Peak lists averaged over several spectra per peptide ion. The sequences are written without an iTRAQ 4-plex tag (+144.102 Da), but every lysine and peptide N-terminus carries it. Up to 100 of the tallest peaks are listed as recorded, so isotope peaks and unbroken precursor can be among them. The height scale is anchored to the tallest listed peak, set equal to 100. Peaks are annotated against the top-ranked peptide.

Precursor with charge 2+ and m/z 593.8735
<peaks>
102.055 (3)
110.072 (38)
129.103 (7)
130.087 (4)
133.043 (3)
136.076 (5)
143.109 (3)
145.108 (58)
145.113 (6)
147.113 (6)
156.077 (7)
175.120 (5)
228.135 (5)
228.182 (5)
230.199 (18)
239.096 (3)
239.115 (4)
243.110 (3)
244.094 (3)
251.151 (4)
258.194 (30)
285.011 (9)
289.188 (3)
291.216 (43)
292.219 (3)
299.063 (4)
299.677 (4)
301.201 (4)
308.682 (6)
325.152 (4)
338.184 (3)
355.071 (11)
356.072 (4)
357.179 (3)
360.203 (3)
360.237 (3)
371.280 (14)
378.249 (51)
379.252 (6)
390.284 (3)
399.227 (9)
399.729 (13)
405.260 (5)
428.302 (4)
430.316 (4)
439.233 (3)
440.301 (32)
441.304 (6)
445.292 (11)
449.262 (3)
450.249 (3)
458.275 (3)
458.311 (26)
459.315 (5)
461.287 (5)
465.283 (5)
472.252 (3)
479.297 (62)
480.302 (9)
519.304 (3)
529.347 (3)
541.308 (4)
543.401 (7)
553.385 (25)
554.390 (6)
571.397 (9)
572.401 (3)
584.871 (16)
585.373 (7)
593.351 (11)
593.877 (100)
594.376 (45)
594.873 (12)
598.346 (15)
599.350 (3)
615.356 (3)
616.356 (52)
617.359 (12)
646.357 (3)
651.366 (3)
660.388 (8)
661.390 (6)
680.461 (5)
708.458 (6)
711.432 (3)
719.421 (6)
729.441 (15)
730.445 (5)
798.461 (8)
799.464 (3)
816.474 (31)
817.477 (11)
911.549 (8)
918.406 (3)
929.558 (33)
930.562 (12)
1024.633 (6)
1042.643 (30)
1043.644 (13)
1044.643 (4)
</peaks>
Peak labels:
- 291.216: y1
- 378.249: y2
- 479.297: y3
- 616.356: y4
- 308.682: y4²⁺
- 729.441: y5
- 816.474: y6
- 929.558: y7
- 465.283: y7²⁺
- 258.194: b1
- 371.280: b2
- 458.311: b3
- 571.397: b4
- 708.458: b5
- 405.260: b6²⁺
- 360.237: y2-H2O
- 461.287: y3-H2O
- 598.346: y4-H2O
- 299.677: y4-H2O²⁺
- 711.432: y5-H2O
- 798.461: y6-H2O
- 911.549: y7-H2O
- 440.301: b3-H2O
- 553.385: b4-H2O
- 230.199: a1
- 430.316: a3
- 543.401: a4
- 680.461: a5
- 584.871: parent-H2O²⁺
- 593.877: parent²⁺
- 239.115: internal HT
- 251.151: internal LH
- 338.184: internal SLH
- 439.233: internal SLHT
- 110.072: imm. H
- 145.108: tag ion
- 292.219: y1 iso1
- 379.252: y2 iso1
- 441.304: b3-H2O iso1
- 459.315: b3 iso1
- 480.302: y3 iso1
- 554.390: b4-H2O iso1
- 572.401: b4 iso1
- 585.373: parent-H2O²⁺ iso1
- 594.376: parent²⁺ iso1
- 594.873: parent²⁺ iso2
- 599.350: y4-H2O iso1
- 617.359: y4 iso1
- 730.445: y5 iso1
- 799.464: y6-H2O iso1
- 817.477: y6 iso1
- 930.562: y7 iso1
Best hit: ILSLHTSK [confident, 99%]
Formula: C48[13C]6H95N13[15N]2O14; Theoretical neutral mass: 1185.7325 Da; Bonds covered: 7 of 7; Protein: Signal peptidase complex catalytic subunit SEC11 (SEC11, Q8IE14)

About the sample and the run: This sample is of Plasmodium falciparum origin. Fragmented using HCD.